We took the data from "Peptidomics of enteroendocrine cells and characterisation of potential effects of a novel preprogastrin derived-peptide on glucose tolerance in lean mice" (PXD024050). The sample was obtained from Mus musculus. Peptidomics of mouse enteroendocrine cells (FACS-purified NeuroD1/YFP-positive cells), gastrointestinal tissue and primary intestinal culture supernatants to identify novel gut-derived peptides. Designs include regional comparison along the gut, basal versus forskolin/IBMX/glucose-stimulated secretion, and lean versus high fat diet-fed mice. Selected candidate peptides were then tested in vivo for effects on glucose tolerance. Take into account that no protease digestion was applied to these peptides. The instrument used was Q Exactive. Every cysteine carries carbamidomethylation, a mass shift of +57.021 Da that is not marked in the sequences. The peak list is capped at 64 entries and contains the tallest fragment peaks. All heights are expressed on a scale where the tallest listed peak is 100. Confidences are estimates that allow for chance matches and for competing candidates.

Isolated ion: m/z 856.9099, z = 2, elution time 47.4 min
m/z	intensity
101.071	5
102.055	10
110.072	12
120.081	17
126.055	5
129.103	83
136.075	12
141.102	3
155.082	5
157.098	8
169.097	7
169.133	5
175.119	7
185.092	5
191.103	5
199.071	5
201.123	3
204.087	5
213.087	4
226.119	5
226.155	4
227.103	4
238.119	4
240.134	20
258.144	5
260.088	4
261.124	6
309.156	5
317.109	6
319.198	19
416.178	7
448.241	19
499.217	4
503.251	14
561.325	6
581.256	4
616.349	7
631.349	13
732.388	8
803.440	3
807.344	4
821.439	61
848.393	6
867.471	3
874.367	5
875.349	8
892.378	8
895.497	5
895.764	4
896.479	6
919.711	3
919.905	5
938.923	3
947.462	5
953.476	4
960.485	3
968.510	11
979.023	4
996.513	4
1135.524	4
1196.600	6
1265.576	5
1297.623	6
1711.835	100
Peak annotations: y2 +TA 191.103; y3 +K 319.198; y4 +E 448.241; y5 +L 561.325; y7 +PY 821.439; y8 +F 968.510; y10 +NN 1196.600; b2 +VG 157.098; b5 +SGD 416.178; b9 892.378; b12 +PYL 1265.576; b3-H2O 226.119; b6-H2O 499.217; b9-H2O 874.367; b9-NH3 875.349; a2 129.103; parent-NH3^2 848.393; EK-H2O internal 240.134; EK internal 258.144; SGD internal 260.088; PY internal 261.124; GSGD internal 317.109; PYLE internal 503.251; PYLEK internal 631.349; immonium E 102.055; immonium F 120.081; immonium Y 136.075
ID: VGSGDTNNFPYLEKTA
P(correct): 0.99
Competing matches: none in contention
Mods: none
Calculated monoisotopic mass: 1711.8053 Da
Precursor mass error: -0.0 ppm
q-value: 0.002
Source protein: N-acetylneuraminate-9-phosphate synthase (Nans, Q99J77)
Position in protein: 132-147
Measured neutral mass: 1711.805 Da
Residues whose order the peaks leave open: V1-G2, S3-D5, P10-Y11, T15-A16